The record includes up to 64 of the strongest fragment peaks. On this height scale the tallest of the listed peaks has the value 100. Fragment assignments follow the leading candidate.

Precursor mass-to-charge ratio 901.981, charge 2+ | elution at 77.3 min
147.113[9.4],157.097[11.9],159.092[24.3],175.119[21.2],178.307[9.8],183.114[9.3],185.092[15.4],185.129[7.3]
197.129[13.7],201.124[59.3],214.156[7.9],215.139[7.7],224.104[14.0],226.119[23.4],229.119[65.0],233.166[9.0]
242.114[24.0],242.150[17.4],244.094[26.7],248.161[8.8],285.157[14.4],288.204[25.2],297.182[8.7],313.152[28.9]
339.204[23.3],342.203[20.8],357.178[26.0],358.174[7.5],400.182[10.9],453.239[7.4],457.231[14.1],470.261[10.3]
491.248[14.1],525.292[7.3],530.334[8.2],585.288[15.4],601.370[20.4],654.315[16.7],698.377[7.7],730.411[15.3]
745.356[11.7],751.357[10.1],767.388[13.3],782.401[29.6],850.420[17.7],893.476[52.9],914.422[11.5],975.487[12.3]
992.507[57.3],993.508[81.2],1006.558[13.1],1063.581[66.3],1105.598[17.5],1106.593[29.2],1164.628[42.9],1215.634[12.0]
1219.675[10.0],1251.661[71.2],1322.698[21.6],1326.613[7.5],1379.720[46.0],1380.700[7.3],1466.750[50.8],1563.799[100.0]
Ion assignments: 147.113 = y1 +K; 248.161 = y2 +T; 491.248 = y4 +NE; 654.315 = y5 +Y; 767.388 = y6 +L; 992.507 = y8 +PQ; 1105.598 = y9 +L; 229.119 = b2 +DL; 342.203 = b3 +L; 457.231 = b4 +D; 585.288 = b5 +Q; 698.377 = b6 +I; 975.487 = y8-NH3; 201.124 = a2; 893.476 = precursor-NH3++; 357.178 = internal LDQ; 470.261 = internal LLDQ; 745.356 = internal PQLYNE
Putative IDs:
#1 DLLDQILPQLYNETK (0.99)
Calculated mass: 1801.9462 Da
Cleavages seen: 11 of 14
Precursor neutral mass: 1801.947 Da
Order not shown by the fragments: D1-L2, P8-Q9, N12-E13
Further peaks fit a co-eluting peptide: AAVPSGASTGIYEALELR/2 at m/z 902.98, with 175.119 = y1; 242.150 = b3; 288.204 = y2; 339.204 = b4; 530.334 = y4; 601.370 = y5; 730.411 = y6; 1006.558 = y8; 1063.581 = y9; 1164.628 = y10; 1251.661 = y11; 1322.698 = y12; 1379.720 = y13; 1466.750 = y14; 1563.799 = y15

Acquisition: Digestion of the proteins employed trypsin. Recorded on Orbitrap Fusion Lumos.